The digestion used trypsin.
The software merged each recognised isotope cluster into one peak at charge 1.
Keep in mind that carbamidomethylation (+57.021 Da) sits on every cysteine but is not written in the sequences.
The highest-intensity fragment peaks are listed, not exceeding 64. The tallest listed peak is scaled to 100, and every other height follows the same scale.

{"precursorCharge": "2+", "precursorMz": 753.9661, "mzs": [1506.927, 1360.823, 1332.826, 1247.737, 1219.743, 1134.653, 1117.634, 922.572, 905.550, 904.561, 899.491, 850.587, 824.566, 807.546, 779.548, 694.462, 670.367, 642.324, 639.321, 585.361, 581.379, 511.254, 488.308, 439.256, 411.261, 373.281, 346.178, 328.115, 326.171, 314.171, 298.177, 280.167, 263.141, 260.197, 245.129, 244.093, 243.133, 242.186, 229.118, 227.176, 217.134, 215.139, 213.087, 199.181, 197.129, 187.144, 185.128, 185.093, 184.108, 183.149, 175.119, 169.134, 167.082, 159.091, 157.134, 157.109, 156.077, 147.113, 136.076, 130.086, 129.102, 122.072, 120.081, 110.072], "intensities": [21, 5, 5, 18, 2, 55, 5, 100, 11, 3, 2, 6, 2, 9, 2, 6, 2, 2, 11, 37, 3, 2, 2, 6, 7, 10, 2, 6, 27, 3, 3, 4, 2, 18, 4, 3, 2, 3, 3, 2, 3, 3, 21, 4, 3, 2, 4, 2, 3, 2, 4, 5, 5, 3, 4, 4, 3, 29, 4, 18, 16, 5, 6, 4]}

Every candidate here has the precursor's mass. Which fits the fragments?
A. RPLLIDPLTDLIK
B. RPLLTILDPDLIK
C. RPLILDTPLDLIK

B, that is, RPLLTILDPDLIK. Matches among the b and y ions: 7 for A, 12 for B and 7 for C.

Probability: 0.99
Fragment matches:
147.113 y1
260.197 y2
373.281 y3
488.308 y4
585.361 y5
581.379 b5
694.462 b6
807.546 b7
922.572 b8
1134.653 b10
1247.737 b11
1360.823 b12
129.102 y1-H2O
130.086 y1-NH3
242.186 y2-H2O
1332.826 y12-H2O
904.561 b8-H2O
905.550 b8-NH3
1117.634 b10-NH3
779.548 a7
1219.743 a11
1506.927 parent
185.093 internal-DP-CO
187.144 internal-LT-CO
197.129 internal-LT-H2O
199.181 internal-LL-CO
213.087 internal-DP
215.139 internal-LT
227.176 internal-LL
229.118 internal-LD
326.171 internal-LDP
328.115 internal-DPD
439.256 internal-ILDP